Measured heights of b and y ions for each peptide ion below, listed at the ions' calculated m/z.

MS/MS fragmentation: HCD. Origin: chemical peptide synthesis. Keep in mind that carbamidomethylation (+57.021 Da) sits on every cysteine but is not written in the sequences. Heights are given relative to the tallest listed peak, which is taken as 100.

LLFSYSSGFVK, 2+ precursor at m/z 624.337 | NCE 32
• 147.1128:6.0 y1
• 227.1754:63.0 b2
• 246.1812:7.0 y2
• 374.2438:4.0 b3
• 393.2496:5.0 y3
• 394.2029:1.0 y7(2+)
• 450.2711:9.0 y4
• 461.2758:2.0 b4
• 511.2531:3.0 y9(2+)
• 537.3031:13.0 y5
• 624.3392:33.0 b5
• 787.3985:37.0 y7
• 874.4305:66.0 y8
• 1021.4989:100.0 y9
• 1134.5830:9.0 y10

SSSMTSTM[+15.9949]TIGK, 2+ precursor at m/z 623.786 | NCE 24
• 147.1128:5.0 y1
• 175.0713:9.0 b2
• 204.1343:21.0 y2
• 262.1034:18.0 b3
• 317.2183:2.0 y3
• 393.1439:7.0 b4
• 418.2660:5.0 y4
• 427.7180:2.0 y8(2+)
• 493.2383:5.0 y9(2+)
• 494.1915:8.0 b5
• 536.7543:8.0 y10(2+)
• 565.3014:4.0 y5
• 580.2703:2.0 y11(2+)
• 666.3491:14.0 y6
• 753.3811:43.0 y7
• 854.4288:100.0 y8
• 985.4693:20.0 y9
• 1043.4384:2.0 b10
• 1072.5013:17.0 y10

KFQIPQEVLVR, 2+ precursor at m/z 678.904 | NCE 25
• 175.1190:8.0 y1
• 274.1874:2.0 y2
• 276.1707:12.0 b2
• 387.2714:3.0 y3
• 404.2292:11.0 b3
• 420.7505:5.0 y7(2+)
• 477.2926:2.0 y8(2+)
• 486.3398:5.0 y4
• 517.3133:51.0 b4
• 541.3218:2.0 y9(2+)
• 614.8561:8.0 y10(2+)
• 743.4410:2.0 y6
• 840.4938:100.0 y7
• 871.4672:2.0 b7
• 953.5778:14.0 y8
• 970.5356:1.0 b8
• 1081.6365:16.0 y9
• 1083.6198:1.0 b9
• 1182.6881:2.0 b10
• 1228.7048:14.0 y10

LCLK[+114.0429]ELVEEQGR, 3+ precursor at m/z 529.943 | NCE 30
• 175.1190:4.0 y1
• 232.1404:9.0 y2
• 274.1220:25.0 b2
• 315.1756:2.0 b4(2+)
• 359.1799:3.0 y6(2+)
• 360.1990:16.0 y3
• 379.6969:2.0 b5(2+)
• 387.2061:5.0 b3
• 436.2390:6.0 b6(2+)
• 485.7731:1.0 b7(2+)
• 489.2416:34.0 y4
• 550.2944:1.0 b8(2+)
• 601.3122:11.0 y9(2+)
• 618.2842:100.0 y5
• 629.3439:5.0 b4
• 657.8542:15.0 y10(2+)
• 717.3526:44.0 y6
• 737.8696:9.0 y11(2+)
• 758.3865:15.0 b5
• 830.4366:14.0 y7
• 871.4706:18.0 b6
• 959.4792:14.0 y8
• 970.5390:3.0 b7
• 1201.6172:2.0 y9

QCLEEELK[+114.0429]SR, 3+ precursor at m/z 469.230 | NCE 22
• 175.1190:8.0 y1
• 252.6481:24.0 y3(2+)
• 262.1510:69.0 y2
• 289.0965:9.0 b2
• 309.1901:40.0 y4(2+)
• 373.7114:9.0 y5(2+)
• 402.1806:7.0 b3
• 438.2327:23.0 y6(2+)
• 502.7540:32.0 y7(2+)
• 504.2889:100.0 y3
• 531.2231:9.0 b4
• 559.2960:50.0 y8(2+)
• 617.3729:59.0 y4
• 639.3113:9.0 y9(2+)
• 660.2657:15.0 b5
• 746.4155:9.0 y5
• 875.4581:5.0 y6
• 902.3924:4.0 b7
• 1004.5007:2.0 y7

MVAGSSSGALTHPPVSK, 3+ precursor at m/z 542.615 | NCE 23
• 231.1162:20.0 b2
• 234.1448:1.0 y2
• 302.1533:3.0 b3
• 527.3188:5.0 y5
• 547.3036:2.0 y11(2+)
• 590.8196:4.0 y12(2+)
• 634.3357:4.0 y13(2+)
• 662.8464:17.0 y14(2+)
• 664.3777:1.0 y6
• 698.3650:100.0 y15(2+)
• 747.8992:11.0 y16(2+)
• 765.4254:1.0 y7

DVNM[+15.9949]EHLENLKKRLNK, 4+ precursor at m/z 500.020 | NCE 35
• 147.1128:36.7 y1
• 215.1026:32.6 b2
• 261.1557:3.1 y2
• 329.1456:3.1 b3
• 329.7216:3.1 y5(2+)
• 374.2398:3.1 y3
• 393.7690:6.1 y6(2+)
• 450.3111:7.1 y7(2+)
• 464.9526:10.2 y11(3+)
• 507.3326:12.2 y8(2+)
• 507.9669:5.1 y12(3+)
• 530.3409:11.2 y4
• 556.9786:34.7 y13(3+)
• 571.8538:20.4 y9(2+)
• 579.6419:2.0 b14(3+)
• 594.9930:100.0 y14(3+)
• 628.0157:6.1 y15(3+)
• 628.3959:31.6 y10(2+)
• 658.4359:30.6 y5
• 696.9254:36.7 y11(2+)
• 761.4467:30.6 y12(2+)
• 1013.6578:2.0 y8
• 1142.7004:2.0 y9

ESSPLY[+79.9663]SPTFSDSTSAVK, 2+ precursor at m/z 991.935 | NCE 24
• 147.1128:2.0 y1
• 246.1812:1.0 y2
• 404.2504:1.0 y4
• 514.2507:4.0 b5
• 592.3301:2.0 y6
• 707.3570:2.0 y7
• 757.2804:9.0 b6
• 791.8555:2.0 y14(2+)
• 794.3890:8.0 y8
• 840.3818:100.0 y15(2+)
• 844.3124:5.0 b7
• 883.8979:30.0 y16(2+)
• 941.4575:6.0 y9
• 1042.5051:1.0 y10
• 1139.5579:37.0 y11
• 1226.5900:44.0 y12
• 1469.6196:16.0 y13

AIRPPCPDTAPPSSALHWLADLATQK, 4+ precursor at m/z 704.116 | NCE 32
• 147.1128:7.0 y1
• 185.1284:7.0 b2
• 275.1714:4.0 y2
• 341.2296:12.0 b3
• 348.1865:5.0 b6(2+)
• 376.2191:9.0 y3
• 438.2823:2.0 b4
• 447.2562:5.0 y4
• 454.2263:2.0 b8(2+)
• 504.7502:11.0 b9(2+)
• 540.2687:12.0 b10(2+)
• 546.6264:4.0 y15(3+)
• 560.3402:12.0 y5
• 578.9773:30.0 y16(3+)
• 588.7952:6.0 b11(2+)
• 591.8170:1.0 y10(2+)
• 675.3672:6.0 y6
• 695.3657:44.0 b6
• 727.3936:2.0 y13(2+)
• 746.4043:13.0 y7
• 770.9095:5.0 y14(2+)
• 819.4359:28.0 y15(2+)
• 859.4883:19.0 y8
• 867.9623:100.0 y16(2+)
• 877.1112:4.0 y24(3+)
• 903.4809:9.0 y17(2+)
• 907.4454:13.0 b8
• 954.0047:3.0 y18(2+)
• 1008.4931:7.0 b9
• 1011.5182:2.0 y19(2+)
• 1045.5676:12.0 y9
• 1060.0446:4.0 y20(2+)
• 1079.5303:24.0 b10
• 1176.5830:2.0 b11
• 1182.6266:6.0 y10

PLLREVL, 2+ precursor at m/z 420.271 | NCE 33
• 132.1019:12.0 y1
• 211.1441:13.0 b2
• 240.6683:3.0 b4(2+)
• 305.1896:19.0 b5(2+)
• 354.7238:5.0 b6(2+)
• 480.3293:3.0 b4
• 516.3140:18.0 y4
• 609.3719:15.0 b5
• 629.3981:99.0 y5
• 708.4403:8.0 b6
• 742.4822:100.0 y6